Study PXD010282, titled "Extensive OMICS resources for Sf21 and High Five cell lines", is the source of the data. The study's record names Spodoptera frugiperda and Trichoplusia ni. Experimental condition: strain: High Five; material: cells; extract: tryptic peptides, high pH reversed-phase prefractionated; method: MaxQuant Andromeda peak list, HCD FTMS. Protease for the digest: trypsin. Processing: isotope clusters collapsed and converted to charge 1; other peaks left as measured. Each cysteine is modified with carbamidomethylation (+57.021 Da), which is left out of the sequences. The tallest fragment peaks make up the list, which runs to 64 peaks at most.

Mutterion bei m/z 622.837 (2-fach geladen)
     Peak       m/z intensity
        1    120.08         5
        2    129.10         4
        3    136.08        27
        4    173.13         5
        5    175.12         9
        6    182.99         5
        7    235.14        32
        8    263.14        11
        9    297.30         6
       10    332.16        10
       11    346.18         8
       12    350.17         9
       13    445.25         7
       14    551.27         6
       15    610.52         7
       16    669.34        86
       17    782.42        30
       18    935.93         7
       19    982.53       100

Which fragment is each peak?
175.12 (y1 +R), 669.34 (y5), 782.42 (y6 +L), 982.53 (y8 +SL), 263.14 (b2 +VY), 350.17 (b3 +S), 332.16 (b3-H2O), 445.25 (b4-H2O), 235.14 (a2), 120.08 (imm(F)), 136.08 (imm(Y))

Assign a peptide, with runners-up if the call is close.
* VYSLLPSFYR, almost certain